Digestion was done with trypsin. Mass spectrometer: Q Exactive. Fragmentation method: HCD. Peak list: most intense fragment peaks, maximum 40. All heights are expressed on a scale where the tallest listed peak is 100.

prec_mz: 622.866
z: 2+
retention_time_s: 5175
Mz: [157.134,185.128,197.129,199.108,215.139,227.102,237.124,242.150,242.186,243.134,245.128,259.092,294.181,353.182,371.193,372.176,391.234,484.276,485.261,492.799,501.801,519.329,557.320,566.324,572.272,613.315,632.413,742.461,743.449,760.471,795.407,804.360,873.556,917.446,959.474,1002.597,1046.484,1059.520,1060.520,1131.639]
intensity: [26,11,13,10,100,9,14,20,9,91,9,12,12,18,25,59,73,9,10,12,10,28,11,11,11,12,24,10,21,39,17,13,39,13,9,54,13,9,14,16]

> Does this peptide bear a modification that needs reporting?
No, none to report.

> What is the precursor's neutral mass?
1243.717 Da, which is the difference m/z − 1.00728 multiplied by 2.

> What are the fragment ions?
294.181 → y2
391.234 → y3
519.329 → y4
632.413 → y5
760.471 → y6
873.556 → y7
1002.597 → y8
501.801 → y8(2+)
1131.639 → y9
566.324 → y9(2+)
243.134 → b2
372.176 → b3
485.261 → b4
613.315 → b5
743.449 → y6-NH3
492.799 → y8-H2O(2+)
557.320 → y9-H2O(2+)
215.139 → a2
242.150 → int(IQ)
242.186 → int(LK)
245.128 → int(PF)
259.092 → int(EE)
353.182 → int(EIQ-H2O)
371.193 → int(EIQ)
484.276 → int(EIQL)

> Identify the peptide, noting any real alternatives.
LEEIQLKPFK
Confidence: 99%
Other possibilities: none

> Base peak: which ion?
m/z 215.139, ion a2, the first 2 residues (LE), charge 1+, minus CO.

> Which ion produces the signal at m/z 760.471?
That peak, m/z 760.471, is y6: the last 6 residues (QLKPFK), charge 1+.

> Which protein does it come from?
Pyruvate carboxylase c-terminal domain (pycA, O67484), residues 541 to 550.

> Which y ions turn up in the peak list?
y2, y3, y4, y5, y6, y7, y8 and y9.